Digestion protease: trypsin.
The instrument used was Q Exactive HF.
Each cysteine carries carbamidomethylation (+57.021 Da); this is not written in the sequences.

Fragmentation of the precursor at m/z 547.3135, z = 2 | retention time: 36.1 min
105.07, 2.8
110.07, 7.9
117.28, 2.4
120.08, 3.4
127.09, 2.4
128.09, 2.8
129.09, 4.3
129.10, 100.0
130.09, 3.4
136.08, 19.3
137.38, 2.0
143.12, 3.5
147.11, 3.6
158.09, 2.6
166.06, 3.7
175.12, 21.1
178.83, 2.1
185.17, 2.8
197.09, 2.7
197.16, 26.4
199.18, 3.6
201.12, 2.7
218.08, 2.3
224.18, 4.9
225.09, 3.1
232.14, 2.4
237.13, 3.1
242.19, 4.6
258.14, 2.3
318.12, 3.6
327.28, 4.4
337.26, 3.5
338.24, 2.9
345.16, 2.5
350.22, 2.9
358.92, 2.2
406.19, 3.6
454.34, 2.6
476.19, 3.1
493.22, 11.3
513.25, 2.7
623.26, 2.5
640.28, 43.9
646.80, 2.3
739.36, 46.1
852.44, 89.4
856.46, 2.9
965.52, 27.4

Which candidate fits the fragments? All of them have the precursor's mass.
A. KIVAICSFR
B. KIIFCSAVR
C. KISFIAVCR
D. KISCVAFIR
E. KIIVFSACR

E: KIIVFSACR.

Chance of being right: 99%
Peak labels:
- 852.44: y7
- 739.36: y6
- 640.28: y5
- 965.52: y8
- 175.12: y1
- 493.22: y4
- 224.18: b2-18
- 242.19: b2
- 327.28: a3
- 318.12: y2-17
- 406.19: y3
- 337.26: b3-18
- 120.08: imm F
- 476.19: y4-17
- 338.24: b3-17
- 158.09: y1-17
- 454.34: b4
- 623.26: y5-17